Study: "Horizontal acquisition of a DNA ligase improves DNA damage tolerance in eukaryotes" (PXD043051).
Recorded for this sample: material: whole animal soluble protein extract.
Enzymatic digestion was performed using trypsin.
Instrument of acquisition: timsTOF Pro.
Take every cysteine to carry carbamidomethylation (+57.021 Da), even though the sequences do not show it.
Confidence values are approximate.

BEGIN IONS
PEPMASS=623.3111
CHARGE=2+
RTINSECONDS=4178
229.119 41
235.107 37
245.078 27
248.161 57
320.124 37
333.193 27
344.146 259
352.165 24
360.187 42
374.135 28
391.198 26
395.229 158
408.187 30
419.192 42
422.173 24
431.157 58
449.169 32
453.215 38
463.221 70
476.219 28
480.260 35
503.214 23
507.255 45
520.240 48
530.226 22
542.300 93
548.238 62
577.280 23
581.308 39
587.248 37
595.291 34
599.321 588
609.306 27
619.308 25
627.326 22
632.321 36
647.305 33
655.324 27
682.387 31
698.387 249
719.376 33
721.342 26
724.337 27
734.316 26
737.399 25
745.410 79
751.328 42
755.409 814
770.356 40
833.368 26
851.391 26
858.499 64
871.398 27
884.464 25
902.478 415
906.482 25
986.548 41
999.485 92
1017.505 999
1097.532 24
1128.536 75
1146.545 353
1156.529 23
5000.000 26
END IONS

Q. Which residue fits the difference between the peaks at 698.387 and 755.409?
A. Subtraction gives 57.022, which matches the residue mass of glycine (G) (57.021).

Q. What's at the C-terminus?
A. It is lysine (K).

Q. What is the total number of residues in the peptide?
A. The peptide is 11 residues long.

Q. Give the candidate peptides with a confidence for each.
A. VEDFGVGFFTK - 0.99

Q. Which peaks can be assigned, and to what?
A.
1017.505 → y9
755.409 → y7
599.321 → y5
902.478 → y8
1146.545 → y10
344.146 → b3
698.387 → y6
395.229 → y3
542.300 → y4
1128.536 → y10-H2O
548.238 → b5
248.161 → y2
520.240 → a5
419.192 → DFGV internal
229.119 → b2
581.308 → y5-H2O
453.215 → GFFT internal
320.124 → DFG internal
647.305 → b6
449.169 → EDFG internal
245.078 → ED internal
851.391 → b8
737.399 → y7-H2O
619.308 → a6
884.464 → y8-H2O
352.165 → GFF internal
530.226 → b5-H2O

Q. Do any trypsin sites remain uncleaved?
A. No.

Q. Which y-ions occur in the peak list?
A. y2, y3, y4, y5, y6, y7, y8, y9 and y10.

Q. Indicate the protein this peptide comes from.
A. NAD/GMP synthase domain-containing protein (XAT740_LOCUS46153, A0A815ZQA0, Adineta ricciae), residues 181 to 191 (not unique: other genes encoding it, 15).